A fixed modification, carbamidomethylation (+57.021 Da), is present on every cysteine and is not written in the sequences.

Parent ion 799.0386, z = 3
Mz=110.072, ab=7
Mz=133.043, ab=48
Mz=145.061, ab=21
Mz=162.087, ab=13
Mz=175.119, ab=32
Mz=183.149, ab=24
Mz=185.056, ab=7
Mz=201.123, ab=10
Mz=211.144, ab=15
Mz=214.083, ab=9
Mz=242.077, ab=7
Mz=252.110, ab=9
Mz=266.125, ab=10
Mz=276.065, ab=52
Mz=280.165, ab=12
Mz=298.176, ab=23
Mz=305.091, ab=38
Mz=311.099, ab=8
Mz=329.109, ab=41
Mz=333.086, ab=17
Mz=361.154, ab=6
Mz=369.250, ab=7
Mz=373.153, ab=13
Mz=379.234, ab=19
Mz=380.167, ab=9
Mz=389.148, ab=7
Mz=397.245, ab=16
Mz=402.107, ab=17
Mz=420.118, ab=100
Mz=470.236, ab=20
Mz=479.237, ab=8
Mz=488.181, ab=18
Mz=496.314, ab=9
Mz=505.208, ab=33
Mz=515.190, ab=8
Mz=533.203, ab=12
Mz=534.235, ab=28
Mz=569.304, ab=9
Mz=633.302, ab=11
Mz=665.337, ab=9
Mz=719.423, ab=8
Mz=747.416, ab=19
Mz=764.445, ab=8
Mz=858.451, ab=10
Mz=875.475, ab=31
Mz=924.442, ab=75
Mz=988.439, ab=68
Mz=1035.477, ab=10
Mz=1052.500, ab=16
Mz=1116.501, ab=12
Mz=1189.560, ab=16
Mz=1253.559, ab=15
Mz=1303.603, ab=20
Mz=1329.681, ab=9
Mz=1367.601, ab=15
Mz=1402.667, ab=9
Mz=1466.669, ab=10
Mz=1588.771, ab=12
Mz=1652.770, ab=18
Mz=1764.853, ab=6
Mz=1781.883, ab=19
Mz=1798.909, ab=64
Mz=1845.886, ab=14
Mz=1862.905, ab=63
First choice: SGCDIPISVVNHQPEEVPM[+15.9949]DR
Probability correct: 0.99
Theoretical neutral mass: 2394.0944 Da; Mass error: -0.2 ppm; Cleavages seen: 13 of 20; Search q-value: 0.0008; Neutral mass: 2394.094 Da; Stretches of unproven order: S1-G2, P6-I7, S8-V9, P14-E16, P18-D20
Matched peaks: b4 = 420.12, y8-CH4SO = 924.44, y8 = 988.44, y16-CH4SO = 1798.91, y16 = 1862.91, C(cam) immonium = 133.04, b3 = 305.09, a5 = 505.21, y1 = 175.12, y4 = 534.24, int(PIS) = 298.18, b2 = 145.06, y4-CH4SO = 470.24, y11-CH4SO = 1303.60, y14 = 1652.77, int(GCD) = 333.09, b4-H2O = 402.11, y10-CH4SO = 1189.56, int(PISV) = 397.25, y9-CH4SO = 1052.50, y10 = 1253.56, y11 = 1367.60, y16-NH3 = 1845.89, b5 = 533.20, y9 = 1116.50, y14-CH4SO = 1588.77, int(PIS-H2O) = 280.17, y5 = 633.30, y12 = 1466.67, int(NHQ) = 380.17, y5-CH4SO = 569.30, y12-CH4SO = 1402.67, int(PISVV) = 496.31, int(VNHQ) = 479.24, b5-H2O = 515.19, int(CDI) = 389.15, H immonium = 110.07

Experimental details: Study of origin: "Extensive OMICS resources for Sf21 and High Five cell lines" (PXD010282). The study covers Spodoptera frugiperda and Trichoplusia ni. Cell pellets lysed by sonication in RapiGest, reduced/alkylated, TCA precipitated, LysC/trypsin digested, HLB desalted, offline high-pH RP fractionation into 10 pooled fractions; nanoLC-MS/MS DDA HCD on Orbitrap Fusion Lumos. Recorded for this sample: strain: Sf21; material: cells; extract: tryptic peptides, high pH reversed-phase prefractionated; method: MaxQuant Andromeda peak list, HCD FTMS. Protein cleavage by trypsin. The peak lists were processed by MaxQuant, which moves fragments of known charge to their 1+ m/z.